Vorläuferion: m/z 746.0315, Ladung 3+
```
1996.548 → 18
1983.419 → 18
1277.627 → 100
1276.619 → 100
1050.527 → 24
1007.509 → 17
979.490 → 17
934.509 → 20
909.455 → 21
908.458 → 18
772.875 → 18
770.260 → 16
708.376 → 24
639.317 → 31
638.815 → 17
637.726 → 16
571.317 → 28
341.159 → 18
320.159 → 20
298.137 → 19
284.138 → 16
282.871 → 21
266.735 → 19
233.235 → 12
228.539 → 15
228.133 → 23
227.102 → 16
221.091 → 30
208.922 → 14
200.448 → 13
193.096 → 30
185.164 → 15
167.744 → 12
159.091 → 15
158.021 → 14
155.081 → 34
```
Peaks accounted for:
571.317  y5+
708.376  y6+
908.458  y8+
979.490  y9+
1050.527  y10+
1276.619  y12+
638.815  y12++
221.091  b2+
320.159  b3+
193.096  a2+
298.137  int(PEA)
341.159  int(GPW)
159.091  W immonium
1277.627  y12+ 13C
Plausible peptides:
- GYVQAGPWTPEAAAEHPEAVR | 90%
Modifications: none
Elemental formula: C100H146N28O31
Theoretical neutral mass: 2235.0709 Da
Intensity explained: 54%
Backbone bonds with an ion: 8 of 20
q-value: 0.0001
Neutral mass: 2235.073 Da

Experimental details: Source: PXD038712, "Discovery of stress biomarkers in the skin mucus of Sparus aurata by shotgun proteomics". Taxonomy: Sparus aurata. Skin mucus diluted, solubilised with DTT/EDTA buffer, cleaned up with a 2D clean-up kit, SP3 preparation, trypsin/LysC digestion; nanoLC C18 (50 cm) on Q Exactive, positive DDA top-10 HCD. Sample details: material: skin mucus; treatment: hypoxia. The digesting enzyme was trypsin. Instrument = Q Exactive.